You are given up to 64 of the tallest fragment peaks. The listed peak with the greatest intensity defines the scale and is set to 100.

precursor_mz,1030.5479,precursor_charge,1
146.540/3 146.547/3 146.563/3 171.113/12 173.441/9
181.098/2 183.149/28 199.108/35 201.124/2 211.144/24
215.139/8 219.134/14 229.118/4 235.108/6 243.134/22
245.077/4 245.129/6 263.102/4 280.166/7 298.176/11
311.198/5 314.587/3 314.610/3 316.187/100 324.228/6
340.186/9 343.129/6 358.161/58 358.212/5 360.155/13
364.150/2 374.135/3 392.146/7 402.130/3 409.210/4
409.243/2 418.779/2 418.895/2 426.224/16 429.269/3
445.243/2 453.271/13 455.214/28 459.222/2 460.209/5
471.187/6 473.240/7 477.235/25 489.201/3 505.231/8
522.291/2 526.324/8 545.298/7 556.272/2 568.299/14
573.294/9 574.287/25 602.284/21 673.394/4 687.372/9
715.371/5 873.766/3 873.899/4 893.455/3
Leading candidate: LEDFPLPTV, 99%
Mods: none | Calculated monoisotopic mass: 1029.5383 Da | Error: +2.3 ppm | Share of listed intensity explained: 54% | Backbone bonds with an ion: 6 of 8 | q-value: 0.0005 | Species: Homo sapiens | Neutral mass: 1029.541 Da | Order taken from the database: L1-E2, T8-V9
Peak annotations: 219.134 = y2, 316.187 = y3, 429.269 = y4, 526.324 = y5, 673.394 = y6, 243.134 = b2, 358.161 = b3, 505.231 = b4, 602.284 = b5, 715.371 = b6, 201.124 = y2-H2O, 298.176 = y3-H2O, 215.139 = a2, 477.235 = a4, 574.287 = a5, 687.372 = a6, 358.212 = internal FPL, 360.155 = internal DFP, 374.135 = internal EDF-H2O, 392.146 = internal EDF, 409.243 = internal PLPT, 473.240 = internal DFPL, 489.201 = internal EDFP

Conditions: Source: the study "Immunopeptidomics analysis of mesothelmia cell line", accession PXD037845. Organism of origin: Homo sapiens. Digestion enzyme: none used. Measured on Orbitrap Fusion.